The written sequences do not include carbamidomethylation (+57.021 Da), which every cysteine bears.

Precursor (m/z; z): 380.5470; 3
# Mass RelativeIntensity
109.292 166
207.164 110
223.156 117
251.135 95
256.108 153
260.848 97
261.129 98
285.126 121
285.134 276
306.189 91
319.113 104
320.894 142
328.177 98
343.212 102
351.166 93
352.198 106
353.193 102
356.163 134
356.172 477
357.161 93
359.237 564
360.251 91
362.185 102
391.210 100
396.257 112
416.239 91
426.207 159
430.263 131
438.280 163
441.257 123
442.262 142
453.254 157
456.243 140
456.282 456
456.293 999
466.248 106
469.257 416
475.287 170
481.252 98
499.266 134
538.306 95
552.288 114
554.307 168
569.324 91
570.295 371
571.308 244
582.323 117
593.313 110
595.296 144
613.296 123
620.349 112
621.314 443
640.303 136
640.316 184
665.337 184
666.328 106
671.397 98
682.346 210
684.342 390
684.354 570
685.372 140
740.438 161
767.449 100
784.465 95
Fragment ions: 328.177 is a3, 352.198 is int(HLT), 356.172 is b3, 359.237 is y3, 391.210 is b7++, 438.280 is y4-H2O, 441.257 is a4, 456.293 is y4, 469.257 is b4, 499.266 is int(FHLT), 552.288 is b5-H2O, 570.295 is b5, 666.328 is b6-H2O, 684.342 is b6, 767.449 is y7-NH3, 784.465 is y7
First choice: AFHLTNPIAR - confident
Modifications: none
Molecular formula: C52H82N16O13
Mass error: -4.9 ppm
Explained intensity: 37%
Cleavages seen: 5 of 9
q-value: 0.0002
Residues whose order the peaks leave open: A1-H3, I8-R10

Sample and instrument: The analysed material came from Caulobacter vibrioides. Experimental condition: material: whole cells (total protein fraction). Digestion enzyme: trypsin. The spectra were recorded on timsTOF Pro.